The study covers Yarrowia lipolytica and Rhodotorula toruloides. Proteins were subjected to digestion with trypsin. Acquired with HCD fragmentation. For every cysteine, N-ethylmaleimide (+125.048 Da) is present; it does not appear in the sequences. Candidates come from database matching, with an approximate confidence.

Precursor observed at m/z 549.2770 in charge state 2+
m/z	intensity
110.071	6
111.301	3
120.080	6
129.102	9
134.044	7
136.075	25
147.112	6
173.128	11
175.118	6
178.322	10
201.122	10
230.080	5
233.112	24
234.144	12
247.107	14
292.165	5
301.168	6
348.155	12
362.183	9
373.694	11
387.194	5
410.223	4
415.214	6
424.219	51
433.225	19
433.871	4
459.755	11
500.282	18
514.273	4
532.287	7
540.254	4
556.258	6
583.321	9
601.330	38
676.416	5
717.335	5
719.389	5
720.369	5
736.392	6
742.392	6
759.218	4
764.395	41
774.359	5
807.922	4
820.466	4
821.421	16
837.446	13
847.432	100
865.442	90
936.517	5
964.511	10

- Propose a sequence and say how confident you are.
  RTEITYTVD
Posterior probability: 0.99
Also possible: nothing close

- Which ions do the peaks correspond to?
  134.04 -> y1, 233.11 -> y2, 387.19 -> b3, 500.28 -> b4, 601.33 -> b5, 301.17 -> b5++, 764.40 -> b6, 865.44 -> b7, 433.23 -> b7++, 964.51 -> b8, 583.32 -> b5-H2O, 292.17 -> b5-H2O++, 373.69 -> b6-H2O++, 847.43 -> b7-H2O, 424.22 -> b7-H2O++, 837.45 -> a7, 936.52 -> a8, 173.13 -> TV-CO internal, 201.12 -> TV internal, 136.08 -> Imm-Y

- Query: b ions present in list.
  b3, b4, b5, b6, b7 and b8.

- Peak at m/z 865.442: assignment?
  m/z 865.442: b7, the first 7 residues (RTEITYT), charge 1+.

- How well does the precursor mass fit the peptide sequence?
  The theoretical value, m/z 549.2773, yields a relative error of -0.6 ppm.

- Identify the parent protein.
  Plasma membrane ATPase (Rt10032_c17g5871, A0A511KQR0, Rhodotorula toruloides), residues 483 to 491; it is shared, with other genes numbering 2.